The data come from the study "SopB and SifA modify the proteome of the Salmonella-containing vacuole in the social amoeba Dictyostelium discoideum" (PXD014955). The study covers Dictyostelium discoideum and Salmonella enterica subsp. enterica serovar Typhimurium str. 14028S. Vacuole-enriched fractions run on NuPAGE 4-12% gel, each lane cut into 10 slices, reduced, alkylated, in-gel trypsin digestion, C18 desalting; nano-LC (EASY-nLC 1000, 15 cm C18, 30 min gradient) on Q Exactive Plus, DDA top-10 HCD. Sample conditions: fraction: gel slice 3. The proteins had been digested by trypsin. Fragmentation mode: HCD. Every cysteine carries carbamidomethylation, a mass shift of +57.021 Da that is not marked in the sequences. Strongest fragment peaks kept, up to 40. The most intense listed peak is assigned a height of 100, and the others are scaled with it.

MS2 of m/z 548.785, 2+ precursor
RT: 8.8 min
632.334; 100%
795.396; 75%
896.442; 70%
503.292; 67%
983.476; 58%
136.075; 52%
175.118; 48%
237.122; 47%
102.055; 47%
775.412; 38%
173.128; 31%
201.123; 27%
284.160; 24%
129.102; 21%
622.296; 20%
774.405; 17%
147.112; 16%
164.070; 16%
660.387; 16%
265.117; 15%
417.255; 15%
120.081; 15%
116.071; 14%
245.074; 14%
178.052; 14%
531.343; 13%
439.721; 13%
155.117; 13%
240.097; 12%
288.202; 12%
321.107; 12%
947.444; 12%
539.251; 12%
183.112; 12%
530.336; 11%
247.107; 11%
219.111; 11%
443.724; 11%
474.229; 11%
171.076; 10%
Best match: LSTYESQLR (confidence 0.99)
Theoretical neutral mass: 1095.5560 Da | Cleavages seen: 7 of 8 | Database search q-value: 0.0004 | Protein: Nck-associated protein 1 homolog (napA, Q869Q3)
Ions assigned: 175.118 y1+, 288.202 y2+, 503.292 y4+, 632.334 y5+, 795.396 y6+, 896.442 y7+, 983.476 y8+, 201.123 b2+, 439.721 y7-H2O++, 183.112 b2-H2O+, 284.160 b3-H2O+, 173.128 a2+, 237.122 int TY-CO, 247.107 int TY-H2O, 265.117 int TY, 102.055 imm(E), 136.075 imm(Y)